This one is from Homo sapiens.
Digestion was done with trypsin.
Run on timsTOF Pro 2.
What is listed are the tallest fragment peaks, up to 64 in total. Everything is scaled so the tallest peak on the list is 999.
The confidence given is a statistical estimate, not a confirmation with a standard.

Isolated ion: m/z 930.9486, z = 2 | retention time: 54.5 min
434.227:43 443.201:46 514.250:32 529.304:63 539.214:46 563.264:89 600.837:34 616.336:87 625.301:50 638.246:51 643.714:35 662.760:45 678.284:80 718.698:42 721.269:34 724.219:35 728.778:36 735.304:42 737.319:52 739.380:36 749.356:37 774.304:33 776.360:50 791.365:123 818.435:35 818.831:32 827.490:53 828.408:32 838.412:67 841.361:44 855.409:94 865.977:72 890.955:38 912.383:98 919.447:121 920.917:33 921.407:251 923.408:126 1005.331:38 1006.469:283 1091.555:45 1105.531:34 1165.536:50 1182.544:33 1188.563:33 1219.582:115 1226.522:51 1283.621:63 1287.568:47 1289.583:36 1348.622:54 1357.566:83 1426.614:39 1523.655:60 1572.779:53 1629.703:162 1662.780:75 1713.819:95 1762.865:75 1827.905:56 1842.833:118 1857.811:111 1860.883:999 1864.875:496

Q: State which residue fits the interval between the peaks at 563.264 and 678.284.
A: The observed gap, 115.020, agrees with the residue mass of asparagine (N) with deamidation, 115.027.

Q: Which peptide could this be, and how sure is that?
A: AQAELENVSGALN[Deamidated]EAESK
Confidence: secure, 98%

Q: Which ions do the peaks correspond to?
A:
1860.883: precursor
1006.469: y10
791.365: y7
919.447: y9
1219.582: y12
855.409: b8
563.264: y5
678.284: y6
1348.622: y13
434.227: y4
1105.531: y11

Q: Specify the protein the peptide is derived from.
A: Myosin-14 (MYH14, Q7Z406), residues 1302 to 1319.

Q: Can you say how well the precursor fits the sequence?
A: Theoretical m/z 930.9447; mass error +4.2 ppm.

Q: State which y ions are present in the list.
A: y4, y5, y6, y7, y9, y10, y11, y12 and y13.